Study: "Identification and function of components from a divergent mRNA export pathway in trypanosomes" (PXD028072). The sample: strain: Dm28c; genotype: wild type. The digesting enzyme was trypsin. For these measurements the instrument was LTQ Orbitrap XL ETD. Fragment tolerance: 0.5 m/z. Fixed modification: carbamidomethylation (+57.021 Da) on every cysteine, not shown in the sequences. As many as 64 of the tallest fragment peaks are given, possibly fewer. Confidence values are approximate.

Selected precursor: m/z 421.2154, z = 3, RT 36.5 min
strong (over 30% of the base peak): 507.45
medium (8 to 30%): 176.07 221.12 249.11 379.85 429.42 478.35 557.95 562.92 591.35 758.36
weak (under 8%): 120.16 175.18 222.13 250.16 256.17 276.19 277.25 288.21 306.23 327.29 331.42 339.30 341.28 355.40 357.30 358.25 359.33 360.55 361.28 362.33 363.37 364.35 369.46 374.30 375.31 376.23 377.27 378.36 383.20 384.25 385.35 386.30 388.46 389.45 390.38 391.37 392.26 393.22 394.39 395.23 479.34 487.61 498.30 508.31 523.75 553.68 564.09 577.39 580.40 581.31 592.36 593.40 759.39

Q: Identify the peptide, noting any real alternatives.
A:
1) FTGVVPYHEGR [99%]

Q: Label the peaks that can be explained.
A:
- a2 or y5(3+), 221.12
- b2, 249.11
- y3, 361.28
- y6(2+), 379.85
- y7(2+), 429.42
- y9(2+), 507.45
- y10(2+), 557.95
- y6, 758.36
- y6 13C, 759.39

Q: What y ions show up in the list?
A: y3, y6, y7, y9 and y10.

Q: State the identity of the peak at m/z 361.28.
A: m/z 361.28 is labelled y3, which refers to the last 3 residues (EGR), charge 1+.